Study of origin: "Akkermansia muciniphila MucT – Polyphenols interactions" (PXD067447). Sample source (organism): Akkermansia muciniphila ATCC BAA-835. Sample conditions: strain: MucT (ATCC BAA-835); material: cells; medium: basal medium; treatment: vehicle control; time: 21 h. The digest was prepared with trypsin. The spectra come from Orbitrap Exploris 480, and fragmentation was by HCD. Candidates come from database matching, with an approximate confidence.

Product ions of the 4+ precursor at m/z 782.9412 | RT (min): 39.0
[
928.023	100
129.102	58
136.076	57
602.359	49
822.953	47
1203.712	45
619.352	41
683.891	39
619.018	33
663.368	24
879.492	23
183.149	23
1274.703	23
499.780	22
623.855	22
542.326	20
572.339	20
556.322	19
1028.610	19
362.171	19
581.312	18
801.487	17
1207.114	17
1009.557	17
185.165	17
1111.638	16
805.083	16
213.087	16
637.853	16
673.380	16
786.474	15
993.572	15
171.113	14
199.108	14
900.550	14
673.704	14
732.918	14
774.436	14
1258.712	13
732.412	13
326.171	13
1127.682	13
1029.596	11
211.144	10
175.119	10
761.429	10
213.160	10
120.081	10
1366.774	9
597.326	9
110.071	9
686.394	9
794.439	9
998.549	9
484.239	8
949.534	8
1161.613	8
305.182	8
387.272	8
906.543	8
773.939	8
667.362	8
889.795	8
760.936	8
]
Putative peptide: KITSKDIPDIYPIGSEIMVQVTKGPIGTK
Estimated confidence: very strong
Could also be: none found
Modifications: none
Theoretical neutral mass: 3127.7203 Da
Matched intensity: 59%
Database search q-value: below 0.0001
Organism: Akkermansia muciniphila
Order not fixed by the main ion series: K1-D6, P8-D9, S15-E16, T22-K23, G24-I26, G27-K29
Peaks accounted for: 129.10 is y1-H2O, 136.08 is imm(Y), 171.11 is int IG, 183.15 is int IP-CO, 211.14 is int IP, 213.09 is int PD, 305.18 is y3, 326.17 is int DIP, 484.24 is int PIGSE, 499.78 is b9++, 556.32 is b10++, 572.34 is y6, 597.33 is int PIGSEI, 619.02 is y18+++, 619.35 is y18+++ 13C, 637.85 is b11++, 673.38 is b6, 686.39 is y13++, 786.47 is b7, 794.44 is y15++, 801.49 is y8, 822.95 is y16++, 879.49 is y17++, 900.55 is y9, 928.02 is y18++, 998.55 is b9, 1009.56 is y19++, 1028.61 is y10, 1111.64 is b10, 1127.68 is y11, 1258.71 is y12, 1274.70 is b11